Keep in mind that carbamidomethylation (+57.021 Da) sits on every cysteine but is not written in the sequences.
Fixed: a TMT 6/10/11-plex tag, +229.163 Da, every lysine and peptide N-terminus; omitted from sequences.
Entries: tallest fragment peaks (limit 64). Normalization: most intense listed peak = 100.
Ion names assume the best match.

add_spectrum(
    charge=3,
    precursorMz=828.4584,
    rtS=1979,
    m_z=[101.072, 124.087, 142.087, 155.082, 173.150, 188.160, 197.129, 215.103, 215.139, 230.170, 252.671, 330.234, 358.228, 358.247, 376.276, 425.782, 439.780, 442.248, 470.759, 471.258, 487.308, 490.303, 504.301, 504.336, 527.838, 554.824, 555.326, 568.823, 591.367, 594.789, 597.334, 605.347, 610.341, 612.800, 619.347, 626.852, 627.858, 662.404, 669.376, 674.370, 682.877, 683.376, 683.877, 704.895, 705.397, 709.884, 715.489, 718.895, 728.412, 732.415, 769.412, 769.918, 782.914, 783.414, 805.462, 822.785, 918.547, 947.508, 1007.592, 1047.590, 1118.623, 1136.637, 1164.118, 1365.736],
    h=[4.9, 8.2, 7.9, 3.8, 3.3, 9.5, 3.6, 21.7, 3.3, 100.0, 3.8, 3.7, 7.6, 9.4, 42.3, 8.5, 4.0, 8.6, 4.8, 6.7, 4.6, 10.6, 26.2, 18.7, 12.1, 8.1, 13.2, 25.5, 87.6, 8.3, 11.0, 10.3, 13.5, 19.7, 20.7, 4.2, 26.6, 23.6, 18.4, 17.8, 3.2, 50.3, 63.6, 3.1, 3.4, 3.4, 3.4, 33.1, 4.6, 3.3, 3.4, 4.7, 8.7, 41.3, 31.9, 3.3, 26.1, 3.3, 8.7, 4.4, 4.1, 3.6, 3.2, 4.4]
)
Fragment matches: 376.276: y1 +K | 504.336: y2 +Q | 252.671: y2^2+ | 591.367: y3 +S | 662.404: y4 +A | 805.462: y5 +E[Methyl] | 918.547: y6 +L | 1047.590: y7 +E | 1118.623: y8 +A | 674.370: y10^2+ +TQ | 358.228: b1 +Q | 715.489: b2 +K | 358.247: b2^2+ | 439.780: b3^2+ +Y | 1007.592: b4 +E | 504.301: b4^2+ | 1136.637: b5 +E | 568.823: b5^2+ | 619.347: b6^2+ +T | 1365.736: b7 +Q | 683.376: b7^2+ | 718.895: b8^2+ +A | 783.414: b9^2+ +E | 487.308: y2-NH3 | 610.341: b6-H2O^2+ | 709.884: b8-H2O^2+ | 330.234: a1 | 822.785: precursor-NH3^3+ | 215.103: internal-E[Methyl]A | 101.072: immonium Q | 230.170: whole tag | 683.877: b7^2+ isotope
Peptide: QKYEETQAELE[Methyl]ASQK
Probability correct: 0.90
Matched intensity: 74%
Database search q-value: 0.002
Source protein: Myosin-4 (Myh4, Q5SX39)
Taxon: Mus musculus
Precursor neutral mass: 2482.353 Da
Order not shown by the fragments: none

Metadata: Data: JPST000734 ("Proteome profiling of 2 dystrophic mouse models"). The sample material stems from Mus musculus. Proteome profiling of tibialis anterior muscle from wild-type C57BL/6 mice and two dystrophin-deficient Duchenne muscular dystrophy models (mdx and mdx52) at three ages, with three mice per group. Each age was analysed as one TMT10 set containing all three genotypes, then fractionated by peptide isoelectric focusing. The sample: strain: C57BL/6 background; material: tibialis anterior muscle; health: mixed: healthy and Duchenne muscular dystrophy models; time: 16 weeks of age; multiplexed genotypes: wild type, mdx, mdx52 (3 mice each); fraction: IEF fraction 71. The protease used was trypsin. Acquisition details: instrument Q Exactive, fragmentation HCD.